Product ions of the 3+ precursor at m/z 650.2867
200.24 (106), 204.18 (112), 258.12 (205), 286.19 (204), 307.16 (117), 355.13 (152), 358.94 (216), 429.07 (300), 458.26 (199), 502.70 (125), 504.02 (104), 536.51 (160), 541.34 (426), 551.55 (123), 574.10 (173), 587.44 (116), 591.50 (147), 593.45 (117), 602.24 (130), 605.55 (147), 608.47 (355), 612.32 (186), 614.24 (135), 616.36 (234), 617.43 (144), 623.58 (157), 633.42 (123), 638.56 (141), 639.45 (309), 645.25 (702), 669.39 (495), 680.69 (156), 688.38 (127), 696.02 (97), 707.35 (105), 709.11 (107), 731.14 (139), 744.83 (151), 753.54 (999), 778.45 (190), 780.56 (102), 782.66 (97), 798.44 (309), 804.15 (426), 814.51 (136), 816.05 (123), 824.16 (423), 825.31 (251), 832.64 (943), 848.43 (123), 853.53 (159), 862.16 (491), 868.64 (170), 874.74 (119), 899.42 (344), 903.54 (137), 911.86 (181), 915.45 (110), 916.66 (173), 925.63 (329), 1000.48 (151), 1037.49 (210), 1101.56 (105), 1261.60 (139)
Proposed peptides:
- VWC[Carbamidomethyl]NKC[Carbamidomethyl]TTTEGAPHC[Carbamidomethyl]K (prob. 99%)
Mods: carbamidomethylation on C3, carbamidomethylation on C6 and carbamidomethylation on C15; Calculated monoisotopic mass: 1947.8390 Da; Explained intensity: 38%; Bonds covered: 12 of 15; Protein match: Four and a half LIM domains protein 1 (FHL1, A0A6J0V5X6); Protein positions: 104-119; Species: Pogona vitticeps; Measured neutral mass: 1947.838 Da
Assignments:
| m/z | ion |
|---|---|
| 258.12 | a2 |
| 286.19 | b2 |
| 307.16 | y2 |
| 541.34 | y4 |
| 551.55 | y10²⁺ |
| 612.32 | y5 |
| 669.39 | y6 |
| 688.38 | b5 |
| 753.54 | b13²⁺ |
| 798.44 | y7 |
| 832.64 | y14²⁺ |
| 848.43 | b6 |
| 899.42 | y8 |
| 925.63 | y15²⁺ |
| 1000.48 | y9 |
| 1101.56 | y10 |
| 1261.60 | y11 |

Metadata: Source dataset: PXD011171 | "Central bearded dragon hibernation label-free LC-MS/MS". Sample species: Pogona vitticeps. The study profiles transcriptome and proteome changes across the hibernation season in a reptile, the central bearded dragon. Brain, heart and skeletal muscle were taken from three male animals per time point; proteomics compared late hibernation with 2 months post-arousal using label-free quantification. Enzyme: trypsin. The mass spectrometer used for acquisition was Orbitrap Fusion Lumos. Fragments were measured at unit resolution, so match them within 0.5 m/z.